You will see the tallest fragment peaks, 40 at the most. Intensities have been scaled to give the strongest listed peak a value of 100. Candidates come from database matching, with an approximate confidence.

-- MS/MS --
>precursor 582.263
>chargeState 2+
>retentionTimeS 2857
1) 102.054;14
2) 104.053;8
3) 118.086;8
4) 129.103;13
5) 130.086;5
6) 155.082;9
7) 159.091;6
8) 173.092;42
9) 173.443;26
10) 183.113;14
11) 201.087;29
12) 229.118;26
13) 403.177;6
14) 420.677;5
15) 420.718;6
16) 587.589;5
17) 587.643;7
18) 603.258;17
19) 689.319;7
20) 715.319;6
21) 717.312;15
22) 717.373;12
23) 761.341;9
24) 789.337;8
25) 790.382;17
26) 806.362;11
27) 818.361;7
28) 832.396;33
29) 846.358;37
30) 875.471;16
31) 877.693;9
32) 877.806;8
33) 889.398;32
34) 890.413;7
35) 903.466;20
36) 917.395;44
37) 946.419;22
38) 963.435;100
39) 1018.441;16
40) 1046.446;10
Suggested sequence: AEMDRWQEV (confidence 99%)
Molecular formula: C49H74N14O17S; Monoisotopic mass: 1162.5077 Da; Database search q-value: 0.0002; Organism: Homo sapiens; Neutral mass: 1162.511 Da
Labelled peaks: 963.435 y7+; 917.395 b7+; 173.092 a2+; 832.396 y6+; 889.398 a7+; 201.087 b2+; 229.118 y2-H2O+; 946.419 y7-NH3+; 603.258 b5+; 1018.441 a8+; 102.054 immonium E; 717.373 y5+; 1046.446 b8+; 761.341 a6+; 118.086 y1+; 104.053 immonium M; 789.337 b6+; 159.091 immonium W; 403.177 internal MDR

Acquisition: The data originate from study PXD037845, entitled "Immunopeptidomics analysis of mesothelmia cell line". Sample source (organism): Homo sapiens. HLA class I immunopeptidome of a patient-derived epithelioid mesothelioma cell line, explored to find candidate tumor antigens (cancer testis antigens, endogenous retrovirus-derived and modified peptides) for vaccines. HLA-I peptides were immunoprecipitated from one cell line and fractionated into 10 pooled RP-HPLC fractions, each analysed by LC-MS/MS. Protease treatment was omitted before the peptides were measured. Acquired on Orbitrap Fusion.